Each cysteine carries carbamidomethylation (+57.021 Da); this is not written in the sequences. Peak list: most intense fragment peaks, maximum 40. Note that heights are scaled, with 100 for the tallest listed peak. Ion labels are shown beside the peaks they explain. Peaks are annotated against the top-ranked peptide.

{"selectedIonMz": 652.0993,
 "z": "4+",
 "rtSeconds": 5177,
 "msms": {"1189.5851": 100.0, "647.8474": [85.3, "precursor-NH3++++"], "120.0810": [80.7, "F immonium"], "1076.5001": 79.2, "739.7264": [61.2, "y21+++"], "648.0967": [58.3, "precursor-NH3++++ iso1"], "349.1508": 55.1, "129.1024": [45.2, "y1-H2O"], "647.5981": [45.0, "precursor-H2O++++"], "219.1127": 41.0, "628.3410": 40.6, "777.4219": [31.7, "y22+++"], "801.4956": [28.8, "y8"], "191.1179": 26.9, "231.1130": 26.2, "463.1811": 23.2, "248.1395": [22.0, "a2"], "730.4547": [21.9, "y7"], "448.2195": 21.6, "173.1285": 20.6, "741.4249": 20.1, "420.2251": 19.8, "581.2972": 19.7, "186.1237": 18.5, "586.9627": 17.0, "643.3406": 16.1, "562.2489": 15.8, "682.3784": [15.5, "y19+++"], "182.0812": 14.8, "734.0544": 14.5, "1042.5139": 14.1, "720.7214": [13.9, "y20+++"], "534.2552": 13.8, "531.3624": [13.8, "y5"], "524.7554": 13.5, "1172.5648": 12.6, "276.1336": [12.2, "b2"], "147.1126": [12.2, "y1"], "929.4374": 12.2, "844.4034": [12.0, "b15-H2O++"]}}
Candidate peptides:
* QFLGDEETVRKAMEAVAAQGKAKK | 0.90
Mass error: -0.5 ppm
Bonds covered: 8 of 23
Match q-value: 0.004
Source protein: Phosphoglycerate mutase 1 (PGAM1, P18669)
Protein positions: 231-254
Precursor neutral mass: 2604.368 Da
Specificity: one end was not made by the enzyme

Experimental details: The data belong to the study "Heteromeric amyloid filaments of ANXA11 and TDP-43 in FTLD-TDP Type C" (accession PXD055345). Origin (species): Homo sapiens. Experimental condition: material: prefrontal cortex, sarkosyl-insoluble filament extract; clinical group: FTLD-TDP type C; extract: sarkosyl-insoluble, chymotrypsin digest; fraction: 3. Protease used: chymotrypsin. The measurements used Q Exactive Plus as the mass spectrometer and HCD for fragmentation.